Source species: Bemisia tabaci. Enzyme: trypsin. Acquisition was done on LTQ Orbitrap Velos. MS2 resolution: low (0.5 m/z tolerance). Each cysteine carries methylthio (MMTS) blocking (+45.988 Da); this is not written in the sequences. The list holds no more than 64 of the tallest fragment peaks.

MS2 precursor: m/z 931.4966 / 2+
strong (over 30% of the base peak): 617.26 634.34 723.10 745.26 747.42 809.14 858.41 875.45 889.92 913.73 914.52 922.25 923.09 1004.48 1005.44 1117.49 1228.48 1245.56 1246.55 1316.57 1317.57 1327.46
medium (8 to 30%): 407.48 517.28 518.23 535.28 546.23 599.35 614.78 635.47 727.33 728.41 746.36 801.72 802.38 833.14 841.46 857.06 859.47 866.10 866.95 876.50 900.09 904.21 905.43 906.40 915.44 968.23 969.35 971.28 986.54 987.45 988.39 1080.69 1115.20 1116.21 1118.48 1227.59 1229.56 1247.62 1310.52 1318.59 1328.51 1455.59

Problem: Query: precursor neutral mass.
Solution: 1860.979 Da, which is the difference m/z − 1.00728 multiplied by 2.

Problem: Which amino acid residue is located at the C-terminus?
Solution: That is lysine (K).

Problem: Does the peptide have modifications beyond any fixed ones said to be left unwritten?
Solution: No.

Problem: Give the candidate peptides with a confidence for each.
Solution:
- MNGDKAQIEQIVQFLK (confidence 0.99)

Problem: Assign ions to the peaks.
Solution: 1004.48 y8, 1316.57 y11, 858.41 b8, 723.10 y12++, 1117.49 y9, 1317.57 y11 M+1, 809.14 y14++, 1245.56 y10, 1228.48 b11, 634.34 y5, 1005.44 y8 M+1, 1246.55 y10 M+1, 617.26 b6, 747.42 y6, 1327.46 b12, 745.26 b7, 875.45 y7, 922.25 prec-H2O++, 1328.51 b12 M+1, 1118.48 y9 M+1, 1229.56 b11 M+1, 859.47 b8 M+1, 728.41 b7-NH3 or b13++, 535.28 y4, 599.35 b6-H2O, 635.47 y5 M+1, 866.10 y15++, 1455.59 b13, 727.33 b7-H2O, 987.45 b9, 876.50 y7 M+1, 518.23 a5 or y4-NH3, 986.54 y8-H2O, 1227.59 y10-H2O, 969.35 b9-H2O, 546.23 b5, 746.36 b7 M+1, 517.28 y4-H2O, 1310.52 b12-NH3